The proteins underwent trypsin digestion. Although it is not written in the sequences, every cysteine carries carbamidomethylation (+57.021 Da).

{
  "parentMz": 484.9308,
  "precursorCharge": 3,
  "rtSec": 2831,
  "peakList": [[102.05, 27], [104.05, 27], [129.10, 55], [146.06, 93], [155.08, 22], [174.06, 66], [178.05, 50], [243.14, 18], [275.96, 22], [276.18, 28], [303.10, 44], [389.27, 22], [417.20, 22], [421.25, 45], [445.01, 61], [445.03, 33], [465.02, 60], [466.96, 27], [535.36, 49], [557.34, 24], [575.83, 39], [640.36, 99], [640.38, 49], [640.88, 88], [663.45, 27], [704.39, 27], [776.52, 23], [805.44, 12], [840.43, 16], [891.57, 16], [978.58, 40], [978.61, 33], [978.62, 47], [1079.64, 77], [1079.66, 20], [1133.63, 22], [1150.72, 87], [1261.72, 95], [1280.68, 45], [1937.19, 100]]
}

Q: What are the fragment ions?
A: 535.36 = y4 | 663.45 = y5 +K | 891.57 = y7 +DI | 978.58 = y8 +S | 1079.64 = y9 +T | 640.36 = y11++ +EA | 174.06 = b1 +(ac)-M | 303.10 = b2 +E | 1133.63 = y10-NH3 | 1261.72 = y11-H2O | 146.06 = a1 | 417.20 = internal-TSDI | 102.05 = immonium E | 104.05 = immonium M

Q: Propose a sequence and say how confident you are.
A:
1. (ac)-MEATSDIKLFKK (almost certain)

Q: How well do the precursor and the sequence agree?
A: The computed m/z is 484.9304; the error is therefore +0.8 ppm.